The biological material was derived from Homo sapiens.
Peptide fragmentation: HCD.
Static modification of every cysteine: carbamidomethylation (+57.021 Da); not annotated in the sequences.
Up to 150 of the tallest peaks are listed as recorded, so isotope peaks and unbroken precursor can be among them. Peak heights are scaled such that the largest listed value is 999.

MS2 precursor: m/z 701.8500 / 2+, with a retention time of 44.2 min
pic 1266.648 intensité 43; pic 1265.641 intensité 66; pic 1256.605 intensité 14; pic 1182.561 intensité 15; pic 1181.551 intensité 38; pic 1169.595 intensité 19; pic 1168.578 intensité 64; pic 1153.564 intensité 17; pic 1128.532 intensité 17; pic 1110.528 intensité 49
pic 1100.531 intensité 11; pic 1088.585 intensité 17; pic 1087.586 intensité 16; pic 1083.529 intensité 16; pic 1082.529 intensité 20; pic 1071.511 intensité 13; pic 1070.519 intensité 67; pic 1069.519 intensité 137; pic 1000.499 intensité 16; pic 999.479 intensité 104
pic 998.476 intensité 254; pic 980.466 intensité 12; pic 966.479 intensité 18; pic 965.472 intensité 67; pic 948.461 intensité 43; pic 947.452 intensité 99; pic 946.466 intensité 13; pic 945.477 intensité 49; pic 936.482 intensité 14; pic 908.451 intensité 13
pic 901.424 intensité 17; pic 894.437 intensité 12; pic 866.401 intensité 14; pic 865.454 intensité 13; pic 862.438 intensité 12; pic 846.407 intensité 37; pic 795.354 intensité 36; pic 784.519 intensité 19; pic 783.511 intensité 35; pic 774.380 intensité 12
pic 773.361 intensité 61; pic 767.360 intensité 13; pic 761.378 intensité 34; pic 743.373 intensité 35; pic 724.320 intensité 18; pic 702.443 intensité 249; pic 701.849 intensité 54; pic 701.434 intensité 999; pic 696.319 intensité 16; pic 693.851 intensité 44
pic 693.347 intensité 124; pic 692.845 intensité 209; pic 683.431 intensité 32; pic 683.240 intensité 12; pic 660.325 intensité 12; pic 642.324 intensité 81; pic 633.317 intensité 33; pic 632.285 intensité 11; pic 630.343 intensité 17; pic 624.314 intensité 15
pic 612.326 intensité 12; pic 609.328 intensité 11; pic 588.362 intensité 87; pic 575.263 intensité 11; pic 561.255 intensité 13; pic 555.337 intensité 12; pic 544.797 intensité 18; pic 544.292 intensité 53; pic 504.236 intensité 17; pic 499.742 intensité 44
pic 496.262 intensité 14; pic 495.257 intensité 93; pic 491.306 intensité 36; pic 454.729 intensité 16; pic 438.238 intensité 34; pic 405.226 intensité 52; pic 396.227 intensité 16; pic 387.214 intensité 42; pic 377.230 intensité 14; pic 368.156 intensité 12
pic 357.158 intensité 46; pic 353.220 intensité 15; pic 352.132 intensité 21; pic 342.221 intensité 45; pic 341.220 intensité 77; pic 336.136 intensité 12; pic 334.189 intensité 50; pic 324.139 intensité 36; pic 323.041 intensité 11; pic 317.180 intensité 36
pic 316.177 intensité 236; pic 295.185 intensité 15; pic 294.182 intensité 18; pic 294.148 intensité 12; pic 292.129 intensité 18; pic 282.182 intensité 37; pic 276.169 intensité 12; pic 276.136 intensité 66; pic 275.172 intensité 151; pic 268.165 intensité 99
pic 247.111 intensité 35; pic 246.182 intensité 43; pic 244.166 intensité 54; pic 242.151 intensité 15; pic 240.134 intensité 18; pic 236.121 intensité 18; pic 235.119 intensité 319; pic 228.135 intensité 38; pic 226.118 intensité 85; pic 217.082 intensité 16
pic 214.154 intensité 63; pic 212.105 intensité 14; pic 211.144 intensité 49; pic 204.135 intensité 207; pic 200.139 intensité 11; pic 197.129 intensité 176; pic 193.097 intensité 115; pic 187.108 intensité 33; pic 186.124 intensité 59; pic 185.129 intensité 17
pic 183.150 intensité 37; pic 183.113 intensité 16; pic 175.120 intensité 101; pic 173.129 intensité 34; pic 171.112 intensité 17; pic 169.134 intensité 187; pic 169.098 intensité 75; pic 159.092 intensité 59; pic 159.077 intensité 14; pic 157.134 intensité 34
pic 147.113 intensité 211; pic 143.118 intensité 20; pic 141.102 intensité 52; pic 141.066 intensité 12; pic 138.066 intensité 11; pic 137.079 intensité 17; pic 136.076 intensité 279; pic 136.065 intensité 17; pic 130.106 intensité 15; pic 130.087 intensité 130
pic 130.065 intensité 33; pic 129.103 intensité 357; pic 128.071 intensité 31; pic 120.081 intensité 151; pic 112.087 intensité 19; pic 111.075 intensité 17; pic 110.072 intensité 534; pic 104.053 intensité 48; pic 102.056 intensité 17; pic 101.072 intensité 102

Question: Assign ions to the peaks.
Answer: y1 +K 147.113, y2 +G 204.135, y3 +A 275.172, y4 +Y 438.238, y5 +G 495.257, y6 +F 642.324, y7 +M 773.361, y8 +Q 901.424, y9 +P 998.476, y9++ 499.742, y10 +A 1069.519, y11 +V 1168.578, y12 +P 1265.641, y12++ 633.317, b2 +HP 235.119, b3 +V 334.189, b4 +A 405.226, b6 +PQ 630.343, b7 +M 761.378, b8 +F 908.451, b8++ 454.729, b9 +G 965.472, b10 +Y 1128.532, b12 +AG 1256.605, y1-H2O 129.103, y1-NH3 130.087, y2-H2O 186.124, y2-NH3 187.108, b3-H2O 316.177, b4-H2O 387.214, b6-H2O 612.326, b7-H2O 743.373, b9-H2O 947.452, b10-H2O 1110.528, b11-H2O 1181.551, a4 377.230, a10 1100.531, precursor-H2O++ 692.845, precursor++ 701.849, int. AP-CO 141.102, int. VA-CO 143.118, int. AP 169.098, int. PV-CO 169.134, int. VA 171.112, int. PV 197.129, int. PQ 226.118, int. PVA 268.165, int. GYA 292.129, int. MFG 336.136, int. PQM 357.158, int. VAPQ 396.227, int. PQMFG 561.255, Q immonium 101.072, M immonium 104.053, H immonium 110.072, F immonium 120.081, Y immonium 136.076, H immonium iso1 111.075, y1-H2O iso1 130.106, Y immonium iso1 137.079, b2 iso1 236.121, b3-H2O iso1 317.180, y5 iso1 496.262, precursor-H2O++ iso1 693.347, precursor-H2O++ iso2 693.851, b9-H2O iso1 948.461, b9 iso1 966.479, y9 iso1 999.479, y10 iso1 1070.519, b11-H2O iso1 1182.561, y12 iso1 1266.648

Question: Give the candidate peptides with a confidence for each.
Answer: HPVAPQMFGYAGK
Reliability: 99%

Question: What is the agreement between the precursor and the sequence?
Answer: theoretical_mz=701.8504; error=-0.6 ppm.

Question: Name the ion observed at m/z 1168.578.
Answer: m/z 1168.578: y11, the last 11 residues (VAPQMFGYAGK), charge 1+.

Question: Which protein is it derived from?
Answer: Sterol carrier protein 2 (SCP2, P22307), residues 156 to 168.